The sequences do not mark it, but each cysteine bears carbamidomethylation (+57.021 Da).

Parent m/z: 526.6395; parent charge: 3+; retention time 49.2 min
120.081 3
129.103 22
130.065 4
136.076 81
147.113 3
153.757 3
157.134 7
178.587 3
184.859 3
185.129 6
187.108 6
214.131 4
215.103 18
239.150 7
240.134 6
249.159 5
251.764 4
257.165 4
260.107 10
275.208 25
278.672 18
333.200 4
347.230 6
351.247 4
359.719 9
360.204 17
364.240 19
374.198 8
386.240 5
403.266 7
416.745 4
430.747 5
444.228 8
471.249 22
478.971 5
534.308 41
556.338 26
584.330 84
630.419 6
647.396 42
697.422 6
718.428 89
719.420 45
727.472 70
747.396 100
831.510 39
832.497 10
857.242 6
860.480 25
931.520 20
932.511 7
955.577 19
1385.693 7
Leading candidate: GRAWLYLALMQKK - almost certain
PTMs: none; Protein: RUN and FYVE domain-containing protein 1 (RUFY1, Q96T51); Protein positions: 207-219; Species: Homo sapiens
Annotated peaks: 129.103 (y1-H2O) | 136.076 (immonium Y) | 147.113 (y1) | 157.134 (internal-LA-CO) | 185.129 (internal-LA) | 214.131 (b2) | 260.107 (internal-MQ) | 275.208 (y2) | 359.719 (y6++) | 374.198 (b6++) | 386.240 (y3-NH3) | 403.266 (y3) | 430.747 (b7++) | 444.228 (internal-ALMQ) | 471.249 (b4) | 534.308 (y4) | 556.338 (a5) | 584.330 (b5) | 647.396 (y5) | 718.428 (y6) | 747.396 (b6) | 831.510 (y7) | 860.480 (b7) | 931.520 (b8)

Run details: Sample origin: Homo sapiens. Peptides were generated by digestion with trypsin. Fragmentation type: HCD.